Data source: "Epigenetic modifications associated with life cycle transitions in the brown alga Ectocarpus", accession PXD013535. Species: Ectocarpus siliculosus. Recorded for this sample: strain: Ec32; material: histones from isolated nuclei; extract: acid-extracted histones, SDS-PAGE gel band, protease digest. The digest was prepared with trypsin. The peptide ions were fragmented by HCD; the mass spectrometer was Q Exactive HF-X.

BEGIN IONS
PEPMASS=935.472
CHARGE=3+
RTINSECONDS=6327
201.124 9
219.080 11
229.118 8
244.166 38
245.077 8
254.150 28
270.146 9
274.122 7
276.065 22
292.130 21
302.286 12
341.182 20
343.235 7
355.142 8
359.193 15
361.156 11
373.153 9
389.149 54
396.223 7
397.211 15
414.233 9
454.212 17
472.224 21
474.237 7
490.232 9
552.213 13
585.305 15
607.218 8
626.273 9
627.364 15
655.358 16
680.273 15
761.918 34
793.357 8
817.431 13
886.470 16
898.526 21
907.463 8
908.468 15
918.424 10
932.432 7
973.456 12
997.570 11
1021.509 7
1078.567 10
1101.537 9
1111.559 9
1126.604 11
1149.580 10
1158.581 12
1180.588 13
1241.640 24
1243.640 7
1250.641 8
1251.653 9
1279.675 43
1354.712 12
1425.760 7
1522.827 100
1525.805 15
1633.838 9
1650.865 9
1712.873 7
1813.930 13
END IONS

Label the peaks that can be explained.
m/z 1522.827: y_14
m/z 244.166: y_2
m/z 761.918: y_14++
m/z 254.150: b_3-H2O
m/z 1241.640: y_11
m/z 898.526: y_8
m/z 472.224: b_5-H2O
m/z 341.182: b_4-H2O
m/z 359.193: b_4
m/z 627.364: y_5
m/z 585.305: b_6-H2O
m/z 1813.930: y_16
m/z 817.431: y_15-NH3++
m/z 1354.712: y_12
m/z 973.456: b_9-H2O
m/z 1126.604: y_10
m/z 997.570: y_9
m/z 1149.580: y_20-NH3++
m/z 490.232: b_5
m/z 1650.865: y_15
m/z 1633.838: y_15-NH3
m/z 1101.537: y_19++
m/z 229.118: internal DI
m/z 907.463: y_16++
m/z 245.077: internal DE
m/z 1425.760: y_13
m/z 343.235: y_3
m/z 274.122: internal IC[Carbamidomethyl]
m/z 1021.509: y_18++

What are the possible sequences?
1) ATVSMIC[Carbamidomethyl]DIYQPALDEVSAIFHVPK (prob. 0.99)

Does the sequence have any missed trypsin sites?
No missed cleavages.

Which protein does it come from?
Inositol 2-dehydrogenase (Esi_0022_0162, D8LIK6), residues 29 to 53.